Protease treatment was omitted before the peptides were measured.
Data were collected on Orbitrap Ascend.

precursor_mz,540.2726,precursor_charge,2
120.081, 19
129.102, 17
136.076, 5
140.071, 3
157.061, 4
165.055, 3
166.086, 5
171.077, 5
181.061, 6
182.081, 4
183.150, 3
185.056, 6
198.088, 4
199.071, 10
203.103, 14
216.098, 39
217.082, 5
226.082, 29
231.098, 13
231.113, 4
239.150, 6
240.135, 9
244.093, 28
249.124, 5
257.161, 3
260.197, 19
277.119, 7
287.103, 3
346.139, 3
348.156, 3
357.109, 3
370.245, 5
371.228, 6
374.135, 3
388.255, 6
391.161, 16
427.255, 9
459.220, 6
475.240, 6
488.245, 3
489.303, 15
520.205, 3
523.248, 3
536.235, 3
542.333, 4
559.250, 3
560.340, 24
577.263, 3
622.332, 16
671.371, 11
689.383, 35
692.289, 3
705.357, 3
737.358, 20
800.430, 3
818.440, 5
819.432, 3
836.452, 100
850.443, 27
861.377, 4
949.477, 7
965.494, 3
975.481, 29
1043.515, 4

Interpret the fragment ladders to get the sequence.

Precursor m/z 540.2726 at 2+ works out to 1078.531 Da neutral mass.

In the y series, reading runs from the C-terminus and begins at water plus a proton (19.018):
y2 260.197: +241.179 = a gap, perhaps K + L/I
y3 388.255: +128.058 = Q
y4 489.303: +101.048 = T
y5 560.340: +71.037 = A
y6 689.383: +129.043 = E
y7 836.452: +147.069 = F
y8 965.494: +129.042 = E
Taking the last y ion from MH+ leaves 114.04 = N

Series: b; read from: N-terminus; start: a proton (1.007):
b2 244.093: +243.086 = a gap, perhaps D + Q, or E + N, or G + W
b3 391.161: +147.068 = F
b4 520.205: +129.044 = E
b6 692.289: +172.084 = a gap, perhaps A + T
Subtracting water and the last b ion from MH+: 369.24 = unidentified residues

Partial sequence: NEFEATQ[241.179].

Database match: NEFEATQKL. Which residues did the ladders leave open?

KL accounts for the 241.179 gap (calc. 241.179).
Total: 1078.529 Da calculated, 1078.531 Da from the precursor.

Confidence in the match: confident
Labelled peaks:
120.08 → immonium F
216.10 → a2
226.08 → b2-18
244.09 → b2
249.12 → EF-28 internal
257.16 → QK internal
260.20 → y2
277.12 → EF internal
348.16 → FEA internal
370.25 → y3-18
371.23 → y3-17
374.14 → b3-17
388.26 → y3
391.16 → b3
489.30 → y4
520.21 → b4
542.33 → y5-18
560.34 → y5
671.37 → y6-18
689.38 → y6
692.29 → b6
818.44 → y7-18
819.43 → y7-17
836.45 → y7
965.49 → y8